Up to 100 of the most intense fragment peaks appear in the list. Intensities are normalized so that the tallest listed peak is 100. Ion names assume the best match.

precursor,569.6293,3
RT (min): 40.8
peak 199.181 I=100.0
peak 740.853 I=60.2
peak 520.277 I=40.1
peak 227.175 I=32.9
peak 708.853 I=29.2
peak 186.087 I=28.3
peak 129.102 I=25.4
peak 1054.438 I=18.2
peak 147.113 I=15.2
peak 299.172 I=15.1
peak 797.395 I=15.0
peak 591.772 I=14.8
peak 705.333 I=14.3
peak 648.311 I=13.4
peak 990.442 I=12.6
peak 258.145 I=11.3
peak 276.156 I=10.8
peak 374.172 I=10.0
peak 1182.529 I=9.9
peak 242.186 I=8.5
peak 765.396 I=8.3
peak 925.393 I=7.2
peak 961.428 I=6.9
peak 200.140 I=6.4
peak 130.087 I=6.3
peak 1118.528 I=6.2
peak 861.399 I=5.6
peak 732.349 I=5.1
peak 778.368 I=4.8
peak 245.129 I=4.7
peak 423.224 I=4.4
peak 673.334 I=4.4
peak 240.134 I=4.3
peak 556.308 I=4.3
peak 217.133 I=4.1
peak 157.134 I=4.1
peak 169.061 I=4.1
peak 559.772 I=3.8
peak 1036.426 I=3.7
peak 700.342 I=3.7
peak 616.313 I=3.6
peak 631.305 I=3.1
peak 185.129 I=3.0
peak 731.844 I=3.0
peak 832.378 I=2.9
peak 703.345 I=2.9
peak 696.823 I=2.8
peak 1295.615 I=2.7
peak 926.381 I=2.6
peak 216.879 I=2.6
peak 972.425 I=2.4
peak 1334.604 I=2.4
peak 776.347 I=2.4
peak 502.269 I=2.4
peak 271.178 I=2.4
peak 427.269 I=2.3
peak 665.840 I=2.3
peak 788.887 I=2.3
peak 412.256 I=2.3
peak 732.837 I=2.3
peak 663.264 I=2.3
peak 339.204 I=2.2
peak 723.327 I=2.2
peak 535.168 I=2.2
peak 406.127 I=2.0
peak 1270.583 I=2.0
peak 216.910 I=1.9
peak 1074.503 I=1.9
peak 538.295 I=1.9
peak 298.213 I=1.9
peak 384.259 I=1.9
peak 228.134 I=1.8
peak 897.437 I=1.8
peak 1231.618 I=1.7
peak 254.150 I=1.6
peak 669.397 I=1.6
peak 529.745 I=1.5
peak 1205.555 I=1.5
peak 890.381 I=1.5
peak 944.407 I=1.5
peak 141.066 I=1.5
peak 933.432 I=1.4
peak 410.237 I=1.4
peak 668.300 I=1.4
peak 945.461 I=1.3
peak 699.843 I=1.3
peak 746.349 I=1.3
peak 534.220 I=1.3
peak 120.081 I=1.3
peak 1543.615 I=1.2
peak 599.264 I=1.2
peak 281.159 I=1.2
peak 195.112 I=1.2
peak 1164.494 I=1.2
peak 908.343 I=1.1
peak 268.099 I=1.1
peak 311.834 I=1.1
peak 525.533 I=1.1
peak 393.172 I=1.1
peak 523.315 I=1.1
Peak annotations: {"120.081": "immonium F", "129.102": "y1-H2O", "130.087": "y1-NH3", "147.113": "y1", "157.134": "int LA-CO", "185.129": "int LA", "186.087": "int AN", "199.181": "a2", "200.140": "int NL-CO", "217.133": "int PF-CO", "227.175": "b2", "228.134": "int NL", "242.186": "int LK", "245.129": "int PF", "258.145": "y2-H2O", "276.156": "y2", "298.213": "b3", "299.172": "int LAN", "374.172": "int EPF", "384.259": "a4", "406.127": "int EM[Oxidation]E", "412.256": "b4", "423.224": "y3", "427.269": "int ANLK", "502.269": "y4-H2O", "520.277": "y4", "534.220": "int KEM[Oxidation]E", "535.168": "int EM[Oxidation]EE", "559.772": "y9-CH4SO(2+)", "591.772": "y9(2+)", "616.313": "y10-CH4SO(2+)", "631.305": "y5-H2O", "648.311": "y10(2+)", "673.334": "y11-CH4SO(2+)", "696.823": "y11-NH3(2+)", "705.333": "y11(2+)", "708.853": "y12-CH4SO(2+)", "731.844": "y12-H2O(2+)", "732.349": "y12-NH3(2+)", "740.853": "y12(2+)", "765.396": "y13-CH4SO(2+)", "778.368": "y6", "788.887": "y13-NH3(2+)", "797.395": "y13(2+)", "861.399": "y7-CH4SO", "925.393": "y7", "990.442": "y8-CH4SO", "1036.426": "y8-H2O", "1054.438": "y8", "1182.529": "y9", "1231.618": "y10-CH4SO", "1295.615": "y10"}
Peptide: LLANLKEM[Oxidation]EEPFEK
Confidence: 0.99
Modified residues: oxidation on M8; Precursor mass error: +3.7 ppm; Matched intensity: 85%; Backbone bonds with an ion: 12 of 13; Source protein: Adenylosuccinate lyase (ADSL, P30566); Protein positions: 271-284; Order not shown by the fragments: none

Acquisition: The analysed material came from Homo sapiens. The protein sample was treated with trypsin for digestion. Mass spectrometer: Q Exactive. Fragmentation method: HCD.